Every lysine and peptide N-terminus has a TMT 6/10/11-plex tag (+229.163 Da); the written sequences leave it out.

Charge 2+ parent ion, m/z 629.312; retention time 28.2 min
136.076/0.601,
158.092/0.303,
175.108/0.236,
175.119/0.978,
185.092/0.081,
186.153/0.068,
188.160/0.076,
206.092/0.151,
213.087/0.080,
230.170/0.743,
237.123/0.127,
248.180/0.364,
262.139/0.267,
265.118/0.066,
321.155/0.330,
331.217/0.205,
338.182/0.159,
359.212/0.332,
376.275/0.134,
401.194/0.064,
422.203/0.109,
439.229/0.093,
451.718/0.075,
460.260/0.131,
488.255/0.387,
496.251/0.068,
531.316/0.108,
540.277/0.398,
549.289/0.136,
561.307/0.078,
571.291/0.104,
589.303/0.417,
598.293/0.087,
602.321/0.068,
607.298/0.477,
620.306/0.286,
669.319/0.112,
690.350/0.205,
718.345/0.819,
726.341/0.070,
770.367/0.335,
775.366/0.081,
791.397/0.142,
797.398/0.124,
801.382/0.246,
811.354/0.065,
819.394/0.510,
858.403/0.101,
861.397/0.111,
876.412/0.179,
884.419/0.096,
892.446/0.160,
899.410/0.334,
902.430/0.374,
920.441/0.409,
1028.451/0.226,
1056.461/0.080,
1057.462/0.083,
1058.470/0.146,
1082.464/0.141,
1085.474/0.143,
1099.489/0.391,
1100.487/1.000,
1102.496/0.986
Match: EETETTYR
Confidence: very strong
Other candidates: none found
Calculated mass: 1256.6088 Da; Bonds covered: 7 of 7; Measured neutral mass: 1256.609 Da; Residues whose order the peaks leave open: none
Peak identities:
136.076  imm. Y
158.092  y1-NH3
175.119  y1
230.170  intact tag
237.123  int TY-CO
265.118  int TY
321.155  y2-NH3
331.217  a1
338.182  y2
359.212  b1
422.203  y3-NH3
439.229  y3
460.260  a2
488.255  b2
540.277  y4
561.307  a3
571.291  b3-H2O
589.303  b3
620.306  precursor-H2O(2+)
669.319  y5
690.350  a4
718.345  b4
770.367  y6
791.397  a5
801.382  b5-H2O
819.394  b5
892.446  a6
899.410  y7
902.430  b6-H2O
920.441  b6

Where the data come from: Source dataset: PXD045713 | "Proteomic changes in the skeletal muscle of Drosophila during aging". The sample was sourced from Drosophila melanogaster. Sample details: run type: fraction series; strain: w1118; material: thorax (skeletal muscle), male; mixed conditions: age 1 week and 8 weeks; fraction: 12. The proteins were cleaved with trypsin. Mass spectrometer: Orbitrap Fusion. Fragmentation method: HCD.